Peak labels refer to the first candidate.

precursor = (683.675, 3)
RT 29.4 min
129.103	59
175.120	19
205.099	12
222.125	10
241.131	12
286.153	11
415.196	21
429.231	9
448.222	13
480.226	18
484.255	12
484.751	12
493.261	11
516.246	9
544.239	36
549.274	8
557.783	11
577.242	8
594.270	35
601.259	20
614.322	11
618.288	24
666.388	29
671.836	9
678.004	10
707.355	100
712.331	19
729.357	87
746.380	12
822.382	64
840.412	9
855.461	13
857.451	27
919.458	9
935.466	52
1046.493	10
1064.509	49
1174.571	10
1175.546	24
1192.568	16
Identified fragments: 175.120 is y1, 480.226 is y4, 594.270 is y5, 707.355 is y6, 822.382 is y7, 935.466 is y8, 1064.509 is y9, 1192.568 is y10, 286.153 is b2, 415.196 is b3, 544.239 is b4, 601.259 is b5, 729.357 is b6, 857.451 is b7, 429.231 is b7(2+), 493.261 is b8(2+), 557.783 is b9(2+), 614.322 is b10(2+), 671.836 is b11(2+), 577.242 is y5-NH3, 1046.493 is y9-H2O, 1175.546 is y10-NH3, 712.331 is b6-NH3, 484.255 is b8-H2O(2+), 484.751 is b8-NH3(2+), 516.246 is a4, 678.004 is precursor-NH3(3+)
Possible peptides:
  REEEGKKQELDLNSSMR (very strong)
PTMs: none
Formula: C82H141N27O32S
Monoisotopic mass: 2047.9957 Da
Matched intensity: 76%
Protein match: Protein PALS1 (PALS1, Q8N3R9)
Organism: Homo sapiens
Residues whose order the peaks leave open: R1-E2, S14-M16

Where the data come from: Material from Homo sapiens was analysed. Proteins were cut into peptides with trypsin. Fragmented using HCD.